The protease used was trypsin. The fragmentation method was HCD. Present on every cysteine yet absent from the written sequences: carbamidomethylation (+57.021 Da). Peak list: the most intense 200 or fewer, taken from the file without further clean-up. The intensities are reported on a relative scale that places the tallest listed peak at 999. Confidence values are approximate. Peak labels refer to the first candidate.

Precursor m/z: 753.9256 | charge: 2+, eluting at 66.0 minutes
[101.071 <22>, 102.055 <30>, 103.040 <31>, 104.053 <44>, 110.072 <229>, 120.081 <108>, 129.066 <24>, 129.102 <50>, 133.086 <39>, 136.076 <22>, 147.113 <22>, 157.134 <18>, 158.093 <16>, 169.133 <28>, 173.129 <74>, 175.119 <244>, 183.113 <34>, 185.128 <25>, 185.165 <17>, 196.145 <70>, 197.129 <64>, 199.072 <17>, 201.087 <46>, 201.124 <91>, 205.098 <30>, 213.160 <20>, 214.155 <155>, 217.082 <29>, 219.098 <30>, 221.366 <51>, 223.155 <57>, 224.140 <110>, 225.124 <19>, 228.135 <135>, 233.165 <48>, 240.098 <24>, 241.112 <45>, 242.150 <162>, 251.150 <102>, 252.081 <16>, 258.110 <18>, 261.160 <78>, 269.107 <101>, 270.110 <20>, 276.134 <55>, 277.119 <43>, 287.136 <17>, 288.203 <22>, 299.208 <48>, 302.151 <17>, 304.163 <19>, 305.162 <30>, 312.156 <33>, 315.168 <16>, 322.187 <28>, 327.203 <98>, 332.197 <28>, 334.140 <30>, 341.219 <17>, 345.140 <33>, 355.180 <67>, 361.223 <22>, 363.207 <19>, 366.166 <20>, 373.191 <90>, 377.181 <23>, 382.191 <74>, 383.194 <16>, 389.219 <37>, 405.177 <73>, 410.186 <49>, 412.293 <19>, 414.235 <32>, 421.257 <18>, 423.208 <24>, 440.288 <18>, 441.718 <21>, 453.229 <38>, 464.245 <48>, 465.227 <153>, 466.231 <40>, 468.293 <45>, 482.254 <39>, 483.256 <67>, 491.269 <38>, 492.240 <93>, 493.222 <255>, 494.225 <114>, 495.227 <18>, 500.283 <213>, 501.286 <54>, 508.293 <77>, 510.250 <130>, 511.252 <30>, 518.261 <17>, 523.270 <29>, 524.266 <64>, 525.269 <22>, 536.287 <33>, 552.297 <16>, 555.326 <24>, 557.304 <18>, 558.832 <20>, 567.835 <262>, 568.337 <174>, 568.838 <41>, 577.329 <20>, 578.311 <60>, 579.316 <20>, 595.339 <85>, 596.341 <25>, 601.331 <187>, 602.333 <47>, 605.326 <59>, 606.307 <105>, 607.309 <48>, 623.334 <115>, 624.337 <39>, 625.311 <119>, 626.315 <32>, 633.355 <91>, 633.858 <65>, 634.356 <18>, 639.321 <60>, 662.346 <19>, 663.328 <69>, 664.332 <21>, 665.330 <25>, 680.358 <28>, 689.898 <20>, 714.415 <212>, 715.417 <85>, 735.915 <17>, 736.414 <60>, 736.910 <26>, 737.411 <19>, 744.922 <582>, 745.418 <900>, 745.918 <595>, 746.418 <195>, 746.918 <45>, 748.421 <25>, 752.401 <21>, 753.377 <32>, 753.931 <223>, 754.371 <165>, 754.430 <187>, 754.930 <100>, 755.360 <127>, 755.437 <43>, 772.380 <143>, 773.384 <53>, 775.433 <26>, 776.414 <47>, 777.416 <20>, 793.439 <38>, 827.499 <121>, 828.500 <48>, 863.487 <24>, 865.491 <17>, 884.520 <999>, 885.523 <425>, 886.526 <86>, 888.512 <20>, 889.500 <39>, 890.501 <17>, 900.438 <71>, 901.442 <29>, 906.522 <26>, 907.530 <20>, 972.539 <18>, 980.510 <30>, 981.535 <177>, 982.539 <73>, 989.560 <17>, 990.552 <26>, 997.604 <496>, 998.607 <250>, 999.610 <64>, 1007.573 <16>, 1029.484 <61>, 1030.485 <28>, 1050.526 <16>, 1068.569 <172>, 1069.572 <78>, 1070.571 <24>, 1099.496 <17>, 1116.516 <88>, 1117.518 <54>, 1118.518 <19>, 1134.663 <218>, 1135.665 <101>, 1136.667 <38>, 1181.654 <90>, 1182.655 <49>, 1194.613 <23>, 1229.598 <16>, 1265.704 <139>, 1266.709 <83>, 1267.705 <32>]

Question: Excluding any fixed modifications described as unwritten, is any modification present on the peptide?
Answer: Modifications to report: none.

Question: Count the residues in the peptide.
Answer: The peptide is 13 residues long.

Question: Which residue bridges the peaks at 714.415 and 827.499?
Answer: Measured gap 113.084 versus residue mass 113.084: a match to leucine or isoleucine (L/I).

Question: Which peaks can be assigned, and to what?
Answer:
175.119 y1 +R
304.163 y2 +E
500.283 y4 +PV
601.331 y5 +T
714.415 y6 +L
827.499 y7 +L
884.520 y8 +G
997.604 y9 +L
1134.663 y10 +H
567.835 y10++
1265.704 y11 +M
633.355 y11++
689.898 y12++ +L
242.150 b2 +QL
373.191 b3 +M
510.250 b4 +H
623.334 b5 +L
680.358 b6 +G
793.439 b7 +L
906.522 b8 +L
1007.573 b9 +T
158.093 y1-NH3
287.136 y2-NH3
483.256 y4-NH3
558.832 y10-H2O++
224.140 b2-H2O
225.124 b2-NH3
355.180 b3-H2O
492.240 b4-H2O
493.222 b4-NH3
605.326 b5-H2O
606.307 b5-NH3
662.346 b6-H2O
663.328 b6-NH3
775.433 b7-H2O
776.414 b7-NH3
888.512 b8-H2O
889.500 b8-NH3
989.560 b9-H2O
990.552 b9-NH3
101.071 a1
214.155 a2
482.254 a4
595.339 a5
744.922 precursor-H2O++
745.418 precursor-NH3++
753.931 precursor++
169.133 PV-CO internal
197.129 PV internal
223.155 HL-CO internal
241.112 MH-CO internal
251.150 HL internal
269.107 MH internal
382.191 LMH internal
421.257 HLGL internal
102.055 imm. E
104.053 imm. M
110.072 imm. H
270.110 MH internal iso1
383.194 LMH internal iso1
494.225 b4-NH3 iso1
495.227 b4-NH3 iso2
501.286 y4 iso1
511.252 b4 iso1
568.337 y10++ iso1
568.838 y10++ iso2
596.341 a5 iso1
602.333 y5 iso1
607.309 b5-NH3 iso1
624.337 b5 iso1
633.858 y11++ iso1
634.356 y11++ iso2
664.332 b6-NH3 iso1
715.417 y6 iso1
745.918 precursor-NH3++ iso1
746.418 precursor-NH3++ iso2
746.918 precursor-NH3++ iso3
754.430 precursor++ iso1
754.930 precursor++ iso2
755.437 precursor++ iso3
777.416 b7-NH3 iso1
828.500 y7 iso1
885.523 y8 iso1
886.526 y8 iso2
890.501 b8-NH3 iso1
907.530 b8 iso1
998.607 y9 iso1
999.610 y9 iso2
1135.665 y10 iso1
1136.667 y10 iso2
1266.709 y11 iso1
1267.705 y11 iso2

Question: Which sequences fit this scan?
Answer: QLMHLGLLTPVER, probability 99%